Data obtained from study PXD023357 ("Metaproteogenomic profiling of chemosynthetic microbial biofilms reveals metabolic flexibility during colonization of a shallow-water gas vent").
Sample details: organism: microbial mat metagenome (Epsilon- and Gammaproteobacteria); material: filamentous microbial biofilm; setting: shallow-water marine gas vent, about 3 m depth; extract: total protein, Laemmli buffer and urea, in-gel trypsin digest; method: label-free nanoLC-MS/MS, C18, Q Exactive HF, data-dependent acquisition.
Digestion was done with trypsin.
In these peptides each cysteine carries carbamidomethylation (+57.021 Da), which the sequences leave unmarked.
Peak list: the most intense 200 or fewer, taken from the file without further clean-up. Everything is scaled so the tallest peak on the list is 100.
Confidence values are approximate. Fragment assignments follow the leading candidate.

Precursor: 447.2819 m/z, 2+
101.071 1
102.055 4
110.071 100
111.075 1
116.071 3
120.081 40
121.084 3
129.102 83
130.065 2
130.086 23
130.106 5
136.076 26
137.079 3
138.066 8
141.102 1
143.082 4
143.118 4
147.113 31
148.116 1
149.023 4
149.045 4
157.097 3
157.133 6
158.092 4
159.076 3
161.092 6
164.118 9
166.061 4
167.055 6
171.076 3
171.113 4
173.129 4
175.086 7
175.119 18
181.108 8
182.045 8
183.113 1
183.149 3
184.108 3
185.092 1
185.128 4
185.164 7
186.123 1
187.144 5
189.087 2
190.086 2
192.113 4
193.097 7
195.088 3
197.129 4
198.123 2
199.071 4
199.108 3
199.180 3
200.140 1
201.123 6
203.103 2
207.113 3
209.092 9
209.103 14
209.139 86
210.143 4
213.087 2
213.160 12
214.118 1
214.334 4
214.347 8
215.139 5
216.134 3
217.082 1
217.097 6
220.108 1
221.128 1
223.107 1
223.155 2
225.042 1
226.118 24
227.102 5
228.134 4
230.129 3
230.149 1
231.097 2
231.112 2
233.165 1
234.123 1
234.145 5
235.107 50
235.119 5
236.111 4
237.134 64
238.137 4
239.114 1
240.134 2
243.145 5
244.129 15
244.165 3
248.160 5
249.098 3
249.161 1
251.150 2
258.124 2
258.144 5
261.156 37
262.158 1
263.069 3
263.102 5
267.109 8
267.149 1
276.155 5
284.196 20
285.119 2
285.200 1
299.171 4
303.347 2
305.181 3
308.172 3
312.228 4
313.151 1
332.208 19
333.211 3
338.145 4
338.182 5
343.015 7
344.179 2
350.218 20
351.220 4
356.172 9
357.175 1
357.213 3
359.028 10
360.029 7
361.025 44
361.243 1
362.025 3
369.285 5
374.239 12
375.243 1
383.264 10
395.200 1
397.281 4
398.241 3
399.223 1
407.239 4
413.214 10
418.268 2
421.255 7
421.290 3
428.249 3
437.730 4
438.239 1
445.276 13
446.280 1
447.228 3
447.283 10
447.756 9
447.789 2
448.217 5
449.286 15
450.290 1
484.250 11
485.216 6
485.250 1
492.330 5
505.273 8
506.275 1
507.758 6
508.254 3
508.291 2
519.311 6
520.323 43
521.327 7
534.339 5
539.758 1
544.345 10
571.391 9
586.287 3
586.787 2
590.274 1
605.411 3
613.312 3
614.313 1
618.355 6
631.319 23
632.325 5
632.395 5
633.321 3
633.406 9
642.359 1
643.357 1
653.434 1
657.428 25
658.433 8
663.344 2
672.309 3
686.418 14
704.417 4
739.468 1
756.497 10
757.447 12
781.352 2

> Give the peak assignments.
110.071: imm. H, 111.075: imm. H iso1, 129.102: y1-H2O, 130.086: y1-NH3, 130.106: y1-H2O iso1, 143.118: int VA-CO, 147.113: y1, 148.116: y1 iso1, 157.133: int AI-CO, 171.113: int VA, 185.128: int AI, 185.164: int VI-CO, 200.140: int IN-CO, 209.139: a2, 210.143: a2 iso1, 213.160: int VI, 228.134: int IN, 237.134: b2, 238.137: b2 iso1, 243.145: y2-H2O, 244.129: y2-NH3, 261.156: y2, 262.158: y2 iso1, 284.196: int IVA, 285.200: int IVA iso1, 299.171: int AIN, 312.228: int VIV, 332.208: b3-H2O, 333.211: b3-H2O iso1, 350.218: b3, 351.220: b3 iso1, 357.213: y3-NH3, 374.239: y3, 375.243: y3 iso1, 383.264: int VIVA, 397.281: int IVAI, 398.241: int VAIN, 421.290: a4, 428.249: y4-NH3, 445.276: y4, 446.280: y4 iso1, 447.283: prec^2, 447.789: prec^2 iso1, 449.286: b4, 450.290: b4 iso1, 492.330: a5, 520.323: b5, 521.327: b5 iso1, 544.345: y5, 605.411: a6, 633.406: b6, 657.428: y6, 658.433: y6 iso1, 739.468: y7-NH3, 756.497: y7

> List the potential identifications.
HVIVAINK (0.85); alternatively HVLVAINK (0.15)

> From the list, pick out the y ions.
y1, y2, y3, y4, y5, y6 and y7.